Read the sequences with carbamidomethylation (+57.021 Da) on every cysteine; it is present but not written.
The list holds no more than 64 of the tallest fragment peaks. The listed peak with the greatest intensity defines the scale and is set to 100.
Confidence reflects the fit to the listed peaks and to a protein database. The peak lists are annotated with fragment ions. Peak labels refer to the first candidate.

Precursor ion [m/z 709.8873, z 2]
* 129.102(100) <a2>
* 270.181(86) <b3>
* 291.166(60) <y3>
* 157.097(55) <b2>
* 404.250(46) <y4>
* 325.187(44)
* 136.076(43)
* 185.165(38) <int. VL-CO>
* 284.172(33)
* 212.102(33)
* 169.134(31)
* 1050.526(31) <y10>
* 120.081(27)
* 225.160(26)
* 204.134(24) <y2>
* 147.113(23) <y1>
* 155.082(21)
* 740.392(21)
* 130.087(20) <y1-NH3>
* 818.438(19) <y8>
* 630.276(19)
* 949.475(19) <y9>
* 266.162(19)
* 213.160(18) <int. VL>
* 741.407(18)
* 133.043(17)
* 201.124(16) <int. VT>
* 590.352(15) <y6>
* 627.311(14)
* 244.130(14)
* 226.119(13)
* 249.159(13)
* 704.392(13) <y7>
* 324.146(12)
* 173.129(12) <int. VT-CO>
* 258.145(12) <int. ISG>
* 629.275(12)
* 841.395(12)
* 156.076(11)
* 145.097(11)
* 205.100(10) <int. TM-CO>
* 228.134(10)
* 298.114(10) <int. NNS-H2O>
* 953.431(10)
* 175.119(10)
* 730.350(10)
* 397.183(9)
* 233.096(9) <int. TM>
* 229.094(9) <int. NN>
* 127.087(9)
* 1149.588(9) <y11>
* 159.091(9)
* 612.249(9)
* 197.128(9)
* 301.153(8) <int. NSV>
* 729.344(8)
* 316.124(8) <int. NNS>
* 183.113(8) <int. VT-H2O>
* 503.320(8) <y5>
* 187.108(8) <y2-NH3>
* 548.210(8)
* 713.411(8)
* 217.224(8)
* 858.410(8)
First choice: GVLVTMNNSVISGK
Reliability: 99%
Modified residues: none; Molecular formula: C60H107N17O20S; Share of listed intensity explained: 54%; Backbone bonds with an ion: 12 of 13; From protein: asparaginase (ansB, B4EVA1); Location: 165-178; Species: Proteus mirabilis

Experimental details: Species in the dataset: Candida albicans and Proteus mirabilis HI4320. The study asks why coinfection of enterocytes with Candida albicans and Proteus mirabilis causes more host cell damage than either microbe alone. For proteomics, P. mirabilis was grown in plain cell culture medium (KBM) or in Candida-conditioned KBM (CCM) for 5 h. Bacterial pellets (proteome) and supernatants (secretome) were analysed to compare hemolysin HpmA abundance. Experimental condition: strain: HI4320; medium: KBM cell culture medium; treatment: none (unconditioned medium); time: 5 h. Digest: trypsin. Analysis was carried out on Q Exactive HF.